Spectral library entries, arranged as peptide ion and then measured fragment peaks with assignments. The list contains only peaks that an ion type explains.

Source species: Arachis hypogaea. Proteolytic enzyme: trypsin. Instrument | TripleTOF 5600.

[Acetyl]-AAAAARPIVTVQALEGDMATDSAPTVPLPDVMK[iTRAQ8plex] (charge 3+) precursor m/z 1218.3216
#1 185.09,27 [b2]
#2 228.13,14 [a3]
#3 256.13,22 [b3]
#4 312.15,34 [internal PDV]
#5 327.17,30 [b4]
#6 329.18,17 [internal TVQ]
#7 451.31,45 [y1]
#8 554.31,27 [b6]
#9 582.35,35 [y2]
#10 681.42,26 [y3]
#11 764.44,22 [b8]
#12 796.46,13 [y4]
#13 835.52,24 [a9]
#14 863.51,37 [b9]
#15 893.51,15 [y5]
#16 964.55,28 [b10]
#17 1045.63,21 [b11-H2O]
#18 1063.63,23 [b11]
#19 1103.66,100 [y7]
#20 1262.72,43 [b13]
#21 1375.80,23 [b14]
#22 1400.81,33 [y10]
Certainty: 0.99

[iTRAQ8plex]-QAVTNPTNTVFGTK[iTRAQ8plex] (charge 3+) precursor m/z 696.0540
#1 171.11,13 [internal AV]
#2 188.10,5 [internal TN-CO]
#3 198.09,9 [internal TN-H2O]
#4 216.09,14 [internal TN]
#5 414.20,10 [internal TNPT]
#6 433.27,62 [b1]
#7 451.31,29 [y1]
#8 476.31,8 [a2]
#9 504.30,33 [b2]
#10 552.37,7 [y2]
#11 575.38,11 [a3]
#12 603.37,47 [b3]
#13 609.39,25 [y3]
#14 686.41,16 [b4-H2O]
#15 704.42,19 [b4]
#16 756.45,73 [y4]
#17 800.46,5 [b5-H2O]
#18 801.45,8 [b5-NH3]
#19 818.46,100 [b5]
#20 855.53,10 [y5]
#21 1016.57,6 [b7]
#22 1231.65,12 [b9]
Certainty: 0.99